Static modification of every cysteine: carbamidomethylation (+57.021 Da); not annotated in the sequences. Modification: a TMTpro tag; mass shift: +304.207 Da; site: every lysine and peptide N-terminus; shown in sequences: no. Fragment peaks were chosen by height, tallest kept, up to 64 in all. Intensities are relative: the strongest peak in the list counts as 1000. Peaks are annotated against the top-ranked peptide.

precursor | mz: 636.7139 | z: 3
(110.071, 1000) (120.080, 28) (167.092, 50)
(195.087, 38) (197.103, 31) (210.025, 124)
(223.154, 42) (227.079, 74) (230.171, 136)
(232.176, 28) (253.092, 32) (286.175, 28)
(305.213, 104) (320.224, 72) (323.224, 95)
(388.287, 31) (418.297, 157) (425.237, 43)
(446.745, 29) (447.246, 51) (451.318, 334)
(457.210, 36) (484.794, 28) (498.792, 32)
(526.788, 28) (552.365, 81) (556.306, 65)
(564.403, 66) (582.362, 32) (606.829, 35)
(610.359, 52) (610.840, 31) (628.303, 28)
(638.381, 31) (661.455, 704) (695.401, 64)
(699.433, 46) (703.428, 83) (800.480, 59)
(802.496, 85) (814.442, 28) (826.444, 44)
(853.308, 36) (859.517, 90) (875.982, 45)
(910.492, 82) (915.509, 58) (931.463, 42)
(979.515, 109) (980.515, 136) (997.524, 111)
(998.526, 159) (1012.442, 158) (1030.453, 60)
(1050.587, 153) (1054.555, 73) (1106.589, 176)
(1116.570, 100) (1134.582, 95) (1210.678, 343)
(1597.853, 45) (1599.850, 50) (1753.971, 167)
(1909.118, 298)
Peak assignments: 451.318: y_1; 564.403: y_2; 661.455: y_3; 418.297: b_1; 638.381: b_3; 695.401: b_4; 910.492: b_6; 997.524: b_7; 1134.582: b_8; 979.515: b_7-H2O; 1116.570: b_8-H2O; 1106.589: a_8; 110.071: imm H; 305.213: whole tag
Candidate peptides:
1. IYGGQSSHLPLK (high)
PTMs: only the fixed ones | Formula: C75[13C]14H144N18[15N]4O23 | Error: +3.8 ppm | Cleavages seen: 9 of 11 | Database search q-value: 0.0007 | Neutral mass: 1907.120 Da | Residues whose order the peaks leave open: Y2-G3, Q5-S6

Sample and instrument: The digesting enzyme was trypsin. Mass spectrometer: Orbitrap Exploris 480. The software merged each recognised isotope cluster into one peak at charge 1.